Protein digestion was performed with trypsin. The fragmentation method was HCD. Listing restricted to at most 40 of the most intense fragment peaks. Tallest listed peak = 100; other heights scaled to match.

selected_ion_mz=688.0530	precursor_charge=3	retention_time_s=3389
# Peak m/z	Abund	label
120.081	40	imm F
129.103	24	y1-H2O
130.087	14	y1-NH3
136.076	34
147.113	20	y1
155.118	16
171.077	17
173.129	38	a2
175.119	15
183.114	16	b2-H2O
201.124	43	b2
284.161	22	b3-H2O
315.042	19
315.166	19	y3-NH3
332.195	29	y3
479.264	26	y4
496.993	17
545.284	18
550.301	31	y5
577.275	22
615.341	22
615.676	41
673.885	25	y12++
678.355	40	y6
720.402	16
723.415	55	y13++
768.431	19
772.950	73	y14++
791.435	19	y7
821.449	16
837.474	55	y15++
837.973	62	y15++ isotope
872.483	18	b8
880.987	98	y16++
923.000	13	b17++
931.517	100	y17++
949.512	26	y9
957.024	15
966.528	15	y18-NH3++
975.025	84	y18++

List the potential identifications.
{"LSTSEVVRIQSALQAFNAK": "firm, 99%"}

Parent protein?
BMP/retinoic acid-inducible neural-specific protein 3 (BRINP3, Q76B58), residues 734 to 752.

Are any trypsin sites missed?
Total missed: 1 (after R8).